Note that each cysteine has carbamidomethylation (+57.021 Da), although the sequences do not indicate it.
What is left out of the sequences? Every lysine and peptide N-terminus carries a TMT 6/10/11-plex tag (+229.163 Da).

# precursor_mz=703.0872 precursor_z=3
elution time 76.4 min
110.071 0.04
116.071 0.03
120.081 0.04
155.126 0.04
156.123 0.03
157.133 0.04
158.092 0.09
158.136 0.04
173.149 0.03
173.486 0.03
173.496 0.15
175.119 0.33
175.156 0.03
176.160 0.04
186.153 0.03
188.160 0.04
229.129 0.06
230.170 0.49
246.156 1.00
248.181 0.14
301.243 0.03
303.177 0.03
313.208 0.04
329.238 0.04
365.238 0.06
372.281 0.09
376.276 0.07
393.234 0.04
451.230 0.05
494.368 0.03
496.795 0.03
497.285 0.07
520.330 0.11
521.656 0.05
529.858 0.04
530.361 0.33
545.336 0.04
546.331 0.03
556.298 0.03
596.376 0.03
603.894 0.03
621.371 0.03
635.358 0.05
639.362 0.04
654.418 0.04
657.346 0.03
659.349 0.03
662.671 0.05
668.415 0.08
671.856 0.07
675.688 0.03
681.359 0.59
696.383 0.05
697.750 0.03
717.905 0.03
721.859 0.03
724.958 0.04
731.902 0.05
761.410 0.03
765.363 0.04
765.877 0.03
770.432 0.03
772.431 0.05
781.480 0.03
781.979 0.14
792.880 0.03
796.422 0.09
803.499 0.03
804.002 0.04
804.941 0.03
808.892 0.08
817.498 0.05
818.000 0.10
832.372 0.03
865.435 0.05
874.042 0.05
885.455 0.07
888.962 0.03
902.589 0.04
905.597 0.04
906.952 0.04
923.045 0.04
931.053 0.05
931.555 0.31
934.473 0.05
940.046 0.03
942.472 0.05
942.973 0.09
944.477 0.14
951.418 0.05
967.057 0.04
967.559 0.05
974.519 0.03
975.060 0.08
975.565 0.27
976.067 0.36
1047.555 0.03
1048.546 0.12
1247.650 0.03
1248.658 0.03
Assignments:
imm F	120.081
y1-NH3	158.092
y1	175.119
y2-NH3	229.129
cleaved tag	230.170
y2	246.156
b3++	530.361
b4++	603.894
y6	659.349
b5++	668.415
b6++	724.958
y7	772.431
b7++	781.979
b8++	817.498
b8++ M+1	818.000
b9++	874.042
b10-NH3++	923.045
b10++	931.555
y9	1048.546
Potential peptides:
- KKDFELNALN[Deamidated]AR	almost certain, 99%
Modifications: deamidation on N10; Monoisotopic mass: 2106.2406 Da; Backbone bonds with an ion: 9 of 11; Residues whose order the peaks leave open: K1-D3

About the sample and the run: Material from Sus scrofa domesticus was analysed. The digestion used trypsin. MS2 spectra: HCD, acquired on Orbitrap Fusion.